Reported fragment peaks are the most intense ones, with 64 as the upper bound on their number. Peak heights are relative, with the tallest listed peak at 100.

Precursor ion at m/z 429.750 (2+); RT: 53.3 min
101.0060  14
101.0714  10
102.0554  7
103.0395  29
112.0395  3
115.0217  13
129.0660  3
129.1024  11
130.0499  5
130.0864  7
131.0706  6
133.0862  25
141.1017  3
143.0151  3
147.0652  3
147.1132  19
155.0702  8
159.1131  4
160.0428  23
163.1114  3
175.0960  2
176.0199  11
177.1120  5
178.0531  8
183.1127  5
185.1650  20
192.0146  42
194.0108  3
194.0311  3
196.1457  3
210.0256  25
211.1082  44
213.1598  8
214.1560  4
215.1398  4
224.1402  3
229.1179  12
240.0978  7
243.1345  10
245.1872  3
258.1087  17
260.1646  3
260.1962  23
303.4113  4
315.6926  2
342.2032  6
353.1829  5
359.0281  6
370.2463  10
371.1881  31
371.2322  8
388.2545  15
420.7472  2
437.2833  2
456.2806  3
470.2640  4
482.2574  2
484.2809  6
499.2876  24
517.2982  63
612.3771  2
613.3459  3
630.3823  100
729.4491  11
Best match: VELEQLK [very weak, 35%]; or EVLEIQK [very weak, 15%]; or EVIELQK [very weak, 15%]; or EVLEQIK [very weak, 10%]; or anything else [very weak, 25%]
Fragment matches under the best match: 147.1132 is y1 +K, 260.1962 is y2 +L, 388.2545 is y3 +Q, 517.2982 is y4 +E, 630.3823 is y5 +L, 315.6926 is y5^2, 229.1179 is b2 +VE, 342.2032 is b3 +L, 129.1024 is y1-18, 130.0864 is y1-17, 370.2463 is y3-18, 371.2322 is y3-17, 499.2876 is y4-18, 612.3771 is y5-18, 211.1082 is b2-18, 420.7472 is precursor-18^2, 215.1398 is internal EL-28, 240.0978 is internal EQ-18, 243.1345 is internal EL, 258.1087 is internal EQ, 101.0714 is Q immonium, 102.0554 is E immonium

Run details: Cleaved with trypsin. Recorded with HCD fragmentation (instrument: Q Exactive).